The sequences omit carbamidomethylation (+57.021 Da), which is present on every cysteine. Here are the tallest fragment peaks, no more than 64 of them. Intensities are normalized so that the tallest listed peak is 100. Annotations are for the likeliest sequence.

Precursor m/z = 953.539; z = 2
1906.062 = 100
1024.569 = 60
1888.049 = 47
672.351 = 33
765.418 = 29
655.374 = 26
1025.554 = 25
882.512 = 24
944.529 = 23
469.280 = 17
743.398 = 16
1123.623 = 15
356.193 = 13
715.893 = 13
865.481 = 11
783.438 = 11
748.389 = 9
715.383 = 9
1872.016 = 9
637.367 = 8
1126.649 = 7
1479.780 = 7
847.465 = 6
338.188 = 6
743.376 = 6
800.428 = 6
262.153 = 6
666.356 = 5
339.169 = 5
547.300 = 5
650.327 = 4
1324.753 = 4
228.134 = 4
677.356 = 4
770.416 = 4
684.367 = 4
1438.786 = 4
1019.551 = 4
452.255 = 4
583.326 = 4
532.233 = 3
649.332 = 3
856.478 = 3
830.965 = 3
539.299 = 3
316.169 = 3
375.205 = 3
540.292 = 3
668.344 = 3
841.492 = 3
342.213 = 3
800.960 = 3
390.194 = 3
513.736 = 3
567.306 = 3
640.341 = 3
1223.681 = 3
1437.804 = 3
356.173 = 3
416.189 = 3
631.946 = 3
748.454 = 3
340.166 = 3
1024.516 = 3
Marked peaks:
- 228.134: b2
- 338.188: b3-H2O
- 339.169: b3-NH3
- 356.193: b3
- 452.255: b4-NH3
- 469.280: b4
- 583.326: b5
- 666.356: b6-H2O
- 672.351: y6
- 684.367: b6
- 743.398: y7
- 765.418: b7-H2O
- 783.438: b7
- 830.965: y16-H2O++
- 856.478: y8
- 865.481: b8-NH3
- 882.512: b8
- 944.529: p-H2O++
- 1024.569: y10
- 1123.623: y11
- 1437.804: y14
- 1906.062: p
Likeliest peptide: QVQINTVVPALAPAEVEK (99%)
PTMs: none | Elemental formula: C85H144N22O27 | Explained intensity: 59% | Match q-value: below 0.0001 | Protein's organism: Caulobacter vibrioides | Neutral mass: 1905.063 Da

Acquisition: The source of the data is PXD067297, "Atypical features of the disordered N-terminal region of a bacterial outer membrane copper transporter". Species of origin: Caulobacter vibrioides NA1000. Recorded for this sample: strain: NA1000; medium: PYE. Protein cleavage by trypsin. The peptides were measured on timsTOF Pro.